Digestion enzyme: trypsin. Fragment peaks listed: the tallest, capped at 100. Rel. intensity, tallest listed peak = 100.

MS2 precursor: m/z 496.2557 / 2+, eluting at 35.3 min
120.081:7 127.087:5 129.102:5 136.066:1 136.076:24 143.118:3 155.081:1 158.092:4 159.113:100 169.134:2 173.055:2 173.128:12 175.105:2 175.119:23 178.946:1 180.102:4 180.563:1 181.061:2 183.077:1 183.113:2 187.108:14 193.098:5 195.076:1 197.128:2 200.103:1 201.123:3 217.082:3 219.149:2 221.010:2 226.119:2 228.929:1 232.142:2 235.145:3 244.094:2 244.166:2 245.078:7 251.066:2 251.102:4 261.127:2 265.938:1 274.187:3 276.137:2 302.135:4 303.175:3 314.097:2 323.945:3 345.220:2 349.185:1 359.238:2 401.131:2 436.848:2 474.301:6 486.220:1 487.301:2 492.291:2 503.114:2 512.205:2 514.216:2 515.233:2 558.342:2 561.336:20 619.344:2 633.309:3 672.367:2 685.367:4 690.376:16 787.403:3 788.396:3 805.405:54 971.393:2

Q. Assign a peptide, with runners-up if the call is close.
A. SVDESSLVR - very high, 99%

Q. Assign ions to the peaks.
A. y1-17 158.09; a2 159.11; internal-SL-28 173.13; y1 175.12; internal-SL-18 183.11; b2 187.11; internal-SL 201.12; internal-ES 217.08; internal-DE 245.08; y2 274.19; b3 302.14; y4 474.30; y5 561.34; y6-18 672.37; y6 690.38; y7 805.41

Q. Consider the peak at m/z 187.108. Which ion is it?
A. The annotation at m/z 187.108 is b2, which stands for the first 2 residues (SV), charge 1+.

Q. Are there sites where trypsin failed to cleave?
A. None.

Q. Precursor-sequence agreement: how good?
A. The theoretical m/z is 496.2564, which gives an error of -1.4 ppm.

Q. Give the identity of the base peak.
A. mz=159.113; ion=a2; description=the first 2 residues (SV), charge 1+, minus CO